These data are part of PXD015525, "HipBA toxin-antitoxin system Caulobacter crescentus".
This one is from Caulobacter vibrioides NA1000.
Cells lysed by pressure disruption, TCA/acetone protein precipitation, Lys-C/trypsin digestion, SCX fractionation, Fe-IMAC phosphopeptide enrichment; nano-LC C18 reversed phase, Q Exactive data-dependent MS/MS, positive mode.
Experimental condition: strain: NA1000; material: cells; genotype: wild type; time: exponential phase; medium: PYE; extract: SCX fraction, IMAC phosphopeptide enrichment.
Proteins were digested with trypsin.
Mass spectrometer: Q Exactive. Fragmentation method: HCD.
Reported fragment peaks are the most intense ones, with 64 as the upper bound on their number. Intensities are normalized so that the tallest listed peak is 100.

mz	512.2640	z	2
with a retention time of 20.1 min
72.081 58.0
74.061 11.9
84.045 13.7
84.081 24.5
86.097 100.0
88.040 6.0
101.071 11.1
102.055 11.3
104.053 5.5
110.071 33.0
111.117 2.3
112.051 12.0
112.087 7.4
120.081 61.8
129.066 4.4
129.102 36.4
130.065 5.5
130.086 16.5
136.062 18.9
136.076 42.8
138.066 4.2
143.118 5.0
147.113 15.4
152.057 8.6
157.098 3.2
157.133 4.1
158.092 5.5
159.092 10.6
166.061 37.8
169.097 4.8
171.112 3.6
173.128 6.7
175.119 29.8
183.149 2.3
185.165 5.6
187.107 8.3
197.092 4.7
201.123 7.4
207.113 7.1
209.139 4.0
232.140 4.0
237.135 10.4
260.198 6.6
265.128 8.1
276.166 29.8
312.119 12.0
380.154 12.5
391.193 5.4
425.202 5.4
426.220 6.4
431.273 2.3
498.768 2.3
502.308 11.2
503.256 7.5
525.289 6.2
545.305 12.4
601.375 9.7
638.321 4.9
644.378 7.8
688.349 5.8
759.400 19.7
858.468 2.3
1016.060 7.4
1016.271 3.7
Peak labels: 175.12 [y_1+ +R], 545.31 [y_5+], 644.38 [y_6+ +V], 759.40 [y_7+ +D], 858.47 [y_8+ +V], 166.06 [b_1+ +(fo)-H], 265.13 [b_2+ +V], 380.15 [b_3+ +D], 158.09 [y_1-NH3+], 138.07 [a_1+], 237.14 [a_2+], 503.26 [precursor-H2O++], 129.10 [int. VG-CO], 157.10 [int. VG], 72.08 [V immonium], 84.05 [E-H2O immonium], 86.10 [L/I immonium], 88.04 [D immonium], 102.06 [E immonium], 110.07 [H immonium], 112.09 [R-NH3 immonium]
Proposed sequence: (fo)-HVDVGEALR
Confidence: 0.85
Modifications: formylation on the N-terminus
Chemical formula: C43H70N14O15
Theoretical neutral mass: 1022.5145 Da
Precursor error: -1.0 ppm
Explained intensity: 49%
Cleavages seen: 5 of 8
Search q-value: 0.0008
Protein: Ribosome hibernation promoting factor (hpf, A0A0H3CE34)
Position in protein: 9-17
Species: Caulobacter vibrioides
Observed mass: 1022.513 Da